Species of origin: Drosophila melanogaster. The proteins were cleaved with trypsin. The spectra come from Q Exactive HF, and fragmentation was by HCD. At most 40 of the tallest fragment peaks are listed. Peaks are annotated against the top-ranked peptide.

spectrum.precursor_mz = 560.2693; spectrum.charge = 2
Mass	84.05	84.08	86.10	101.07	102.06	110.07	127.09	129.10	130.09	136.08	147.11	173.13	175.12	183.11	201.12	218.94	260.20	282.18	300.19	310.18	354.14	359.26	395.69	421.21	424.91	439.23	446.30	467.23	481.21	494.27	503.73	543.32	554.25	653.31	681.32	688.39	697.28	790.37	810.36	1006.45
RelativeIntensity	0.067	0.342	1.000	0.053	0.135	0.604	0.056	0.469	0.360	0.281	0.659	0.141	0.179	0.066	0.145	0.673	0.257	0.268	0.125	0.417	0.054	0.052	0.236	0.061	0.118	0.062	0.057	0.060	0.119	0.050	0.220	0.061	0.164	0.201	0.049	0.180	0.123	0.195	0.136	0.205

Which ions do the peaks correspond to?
{"84.05": "E-H2O immonium", "84.08": "K-NH3 immonium", "86.10": "L/I immonium", "102.06": "E immonium", "110.07": "H immonium", "129.10": "y1-H2O", "130.09": "y1-NH3", "136.08": "Y immonium", "147.11": "y1", "173.13": "a2", "183.11": "b2-H2O", "201.12": "b2", "310.18": "y2", "354.14": "int(SEH)", "395.69": "y6^2", "421.21": "y3-H2O", "439.23": "y3", "467.23": "b4", "481.21": "int(EHVD)", "503.73": "y8^2", "554.25": "y4", "653.31": "y5", "681.32": "b6", "790.37": "y6", "810.36": "b7", "1006.45": "y8"}

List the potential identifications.
ISEHVDEYK (99%)

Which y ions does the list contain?
y1, y2, y3, y4, y5, y6 and y8.